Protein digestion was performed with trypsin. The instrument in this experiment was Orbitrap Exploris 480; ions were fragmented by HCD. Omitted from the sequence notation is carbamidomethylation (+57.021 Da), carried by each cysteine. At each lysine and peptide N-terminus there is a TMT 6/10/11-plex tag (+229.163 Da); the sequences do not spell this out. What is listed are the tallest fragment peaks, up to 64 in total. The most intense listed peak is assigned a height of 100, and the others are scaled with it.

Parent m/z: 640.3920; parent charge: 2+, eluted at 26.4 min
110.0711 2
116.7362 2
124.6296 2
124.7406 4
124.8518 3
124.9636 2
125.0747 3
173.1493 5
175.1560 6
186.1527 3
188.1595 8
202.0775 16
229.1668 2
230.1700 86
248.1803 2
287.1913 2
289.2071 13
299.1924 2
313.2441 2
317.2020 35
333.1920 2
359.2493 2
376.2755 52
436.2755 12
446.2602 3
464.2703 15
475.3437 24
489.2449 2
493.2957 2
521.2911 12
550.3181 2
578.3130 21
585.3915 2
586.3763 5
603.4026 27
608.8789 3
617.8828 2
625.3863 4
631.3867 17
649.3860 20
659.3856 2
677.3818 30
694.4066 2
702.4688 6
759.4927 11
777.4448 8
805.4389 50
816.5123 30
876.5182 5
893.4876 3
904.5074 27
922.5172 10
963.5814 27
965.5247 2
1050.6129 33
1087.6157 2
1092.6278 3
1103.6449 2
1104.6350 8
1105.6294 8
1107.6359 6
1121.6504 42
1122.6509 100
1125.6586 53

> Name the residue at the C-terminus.
Lysine, symbol K.

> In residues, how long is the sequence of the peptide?
Number of residues: 8.

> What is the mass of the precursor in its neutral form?
The calculation (m/z − 1.00728) × 2 returns 1278.769 Da.

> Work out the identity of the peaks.
| m/z | ion |
|---|---|
| 376.2755 | y1+ +K |
| 475.3437 | y2+ +V |
| 603.4026 | y3+ +Q |
| 702.4688 | y4+ +V |
| 759.4927 | y5+ +G |
| 816.5123 | y6+ +G |
| 963.5814 | y7+ +F |
| 317.2020 | b1+ +S |
| 464.2703 | b2+ +F |
| 521.2911 | b3+ +G |
| 578.3130 | b4+ +G |
| 677.3818 | b5+ +V |
| 805.4389 | b6+ +Q |
| 904.5074 | b7+ +V |
| 359.2493 | y1-NH3+ |
| 585.3915 | y3-H2O+ |
| 586.3763 | y3-NH3+ |
| 446.2602 | b2-H2O+ |
| 289.2071 | a1+ |
| 436.2755 | a2+ |
| 493.2957 | a3+ |
| 550.3181 | a4+ |
| 649.3860 | a5+ |
| 777.4448 | a6+ |
| 876.5182 | a7+ |
| 631.3867 | p-H2O++ |
| 230.1700 | whole tag |

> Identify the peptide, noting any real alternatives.
- SFGGVQVK - 0.99